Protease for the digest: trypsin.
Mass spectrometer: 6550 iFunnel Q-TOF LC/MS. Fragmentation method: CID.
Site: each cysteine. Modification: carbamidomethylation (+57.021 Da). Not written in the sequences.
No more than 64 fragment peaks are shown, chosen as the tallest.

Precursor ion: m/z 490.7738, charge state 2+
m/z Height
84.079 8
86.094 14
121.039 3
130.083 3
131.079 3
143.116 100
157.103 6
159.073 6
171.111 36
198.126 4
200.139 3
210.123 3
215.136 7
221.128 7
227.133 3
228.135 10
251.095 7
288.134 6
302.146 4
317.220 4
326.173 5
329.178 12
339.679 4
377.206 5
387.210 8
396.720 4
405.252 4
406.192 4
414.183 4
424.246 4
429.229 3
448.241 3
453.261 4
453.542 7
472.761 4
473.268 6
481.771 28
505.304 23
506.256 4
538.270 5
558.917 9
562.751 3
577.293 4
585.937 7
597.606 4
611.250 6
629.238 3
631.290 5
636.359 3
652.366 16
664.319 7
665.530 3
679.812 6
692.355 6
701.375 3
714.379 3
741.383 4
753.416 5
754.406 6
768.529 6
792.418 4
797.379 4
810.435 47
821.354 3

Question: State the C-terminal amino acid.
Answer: K = lysine.

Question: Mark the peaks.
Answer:
86.094  Imm-L/I
143.116  a2
171.111  b2
200.139  a3
210.123  b3-18
228.135  b3
317.220  y3
329.178  b4
377.206  y7(2+)
396.720  y8-18(2+)
453.261  y9-18(2+)
481.771  prec-18(2+)
505.304  y5
577.293  b6
652.366  y6
664.319  b7
753.416  y7
792.418  y8-18
810.435  y8

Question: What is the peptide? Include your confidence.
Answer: GLGTFTSGLK (99%)

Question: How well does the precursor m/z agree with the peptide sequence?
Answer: The theoretical value, m/z 490.7742, yields a relative error of -0.8 ppm.

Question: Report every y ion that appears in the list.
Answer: y3, y5, y6, y7 and y8.

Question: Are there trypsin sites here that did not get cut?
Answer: Missed cleavages: none.

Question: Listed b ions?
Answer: b2, b3, b4, b6 and b7.